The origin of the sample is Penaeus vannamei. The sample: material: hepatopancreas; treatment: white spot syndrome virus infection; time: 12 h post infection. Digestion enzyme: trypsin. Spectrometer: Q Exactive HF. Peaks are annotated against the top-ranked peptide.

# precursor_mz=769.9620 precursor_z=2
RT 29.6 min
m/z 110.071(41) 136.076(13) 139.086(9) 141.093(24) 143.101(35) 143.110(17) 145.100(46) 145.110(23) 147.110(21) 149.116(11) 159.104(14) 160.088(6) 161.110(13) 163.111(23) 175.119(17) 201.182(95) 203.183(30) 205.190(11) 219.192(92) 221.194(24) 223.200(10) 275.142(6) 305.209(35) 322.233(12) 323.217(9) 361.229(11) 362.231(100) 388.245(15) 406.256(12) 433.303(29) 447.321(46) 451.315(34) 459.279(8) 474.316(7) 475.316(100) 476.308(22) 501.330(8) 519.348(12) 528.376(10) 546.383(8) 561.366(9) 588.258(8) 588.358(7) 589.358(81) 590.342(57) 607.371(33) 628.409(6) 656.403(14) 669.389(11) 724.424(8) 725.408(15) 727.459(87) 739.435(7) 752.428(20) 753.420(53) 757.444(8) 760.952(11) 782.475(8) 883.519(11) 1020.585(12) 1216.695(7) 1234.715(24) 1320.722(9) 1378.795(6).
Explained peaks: 451.32 -> y1 +K[+304.2054], 669.39 -> y3 +SM, 782.48 -> y4 +I, 883.52 -> y5 +T, 1020.59 -> y6 +H, 406.26 -> b1 +[+304.2054]-T, 519.35 -> b2 +L, 656.40 -> b3 +H, 757.44 -> b4 +T, 501.33 -> b2-H2O, 739.44 -> b4-H2O, 628.41 -> a3, 760.95 -> prec-H2O++, 110.07 -> imm H
Candidate peptides: {"[+304.2054]-TLHTISMK[+304.2054]": "90%"}
Formula: C54[13C]14H119N17[15N]2O18S
Precursor error: -1.1 ppm
Bond coverage: 6 of 7
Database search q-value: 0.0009
Source protein: Coatomer subunit beta (C7M84_009834, A0A3R7PHF2)
Protein positions: 386-393
Organism: Penaeus vannamei
Residues the ladder does not order: S6-M7